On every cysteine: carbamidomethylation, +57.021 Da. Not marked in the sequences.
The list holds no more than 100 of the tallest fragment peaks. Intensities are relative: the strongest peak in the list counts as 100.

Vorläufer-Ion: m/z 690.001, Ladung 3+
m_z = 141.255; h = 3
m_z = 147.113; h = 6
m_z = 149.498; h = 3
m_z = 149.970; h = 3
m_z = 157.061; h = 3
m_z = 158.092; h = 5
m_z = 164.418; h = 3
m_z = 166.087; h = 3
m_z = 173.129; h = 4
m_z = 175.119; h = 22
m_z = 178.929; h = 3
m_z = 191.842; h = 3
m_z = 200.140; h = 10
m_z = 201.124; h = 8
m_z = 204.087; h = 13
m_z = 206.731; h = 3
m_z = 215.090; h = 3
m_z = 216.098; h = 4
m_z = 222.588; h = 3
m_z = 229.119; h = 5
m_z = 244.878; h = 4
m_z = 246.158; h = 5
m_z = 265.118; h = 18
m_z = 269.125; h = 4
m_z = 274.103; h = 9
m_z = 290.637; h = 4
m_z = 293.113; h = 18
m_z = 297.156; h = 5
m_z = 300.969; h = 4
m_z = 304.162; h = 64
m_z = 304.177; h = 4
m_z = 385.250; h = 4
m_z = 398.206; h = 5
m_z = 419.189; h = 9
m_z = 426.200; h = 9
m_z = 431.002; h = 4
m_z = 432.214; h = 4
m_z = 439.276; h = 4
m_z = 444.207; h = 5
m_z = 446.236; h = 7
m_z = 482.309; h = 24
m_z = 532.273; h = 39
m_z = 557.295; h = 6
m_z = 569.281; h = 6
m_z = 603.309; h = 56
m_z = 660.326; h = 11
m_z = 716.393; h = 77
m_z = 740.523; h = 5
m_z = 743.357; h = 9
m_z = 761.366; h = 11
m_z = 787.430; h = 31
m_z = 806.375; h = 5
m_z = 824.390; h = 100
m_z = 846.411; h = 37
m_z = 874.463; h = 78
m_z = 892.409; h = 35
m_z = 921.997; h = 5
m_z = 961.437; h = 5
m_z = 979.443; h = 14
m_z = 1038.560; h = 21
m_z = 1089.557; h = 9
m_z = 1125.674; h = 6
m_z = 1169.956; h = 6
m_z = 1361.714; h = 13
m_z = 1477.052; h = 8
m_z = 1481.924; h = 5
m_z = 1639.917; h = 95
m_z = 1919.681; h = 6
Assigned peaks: 175.12 y1; 304.16 y2; 419.19 y3; 532.27 y4; 603.31 y5; 716.39 y6; 787.43 y7; 874.46 y8; 1089.56 y10; 432.21 b4; 660.33 b6; 761.37 b7; 892.41 b8; 979.44 b9; 158.09 y1-NH3; 743.36 b7-H2O; 961.44 b9-H2O; 201.12 internal VE-CO; 216.10 internal SQ; 229.12 internal VE
Best match: KTSDVETMSSQSALALDER
Conf.: 99%
Calculated monoisotopic mass: 2066.9790 Da | Share of listed intensity explained: 49% | Bond coverage: 13 of 18 | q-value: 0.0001 | Protein: Microtubule-associated protein 1B (Map1b, P14873) | Taxon: Mus musculus | Residues the ladder does not order: K1-D4, V5-E6, S10-Q11

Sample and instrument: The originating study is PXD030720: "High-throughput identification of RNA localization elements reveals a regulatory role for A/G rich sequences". Taxon: Mus musculus. Digestion was done with trypsin. Mass spectrometer: Q Exactive HF. Multiply charged fragments may be listed at their singly charged m/z, since the data were charge-deconvoluted.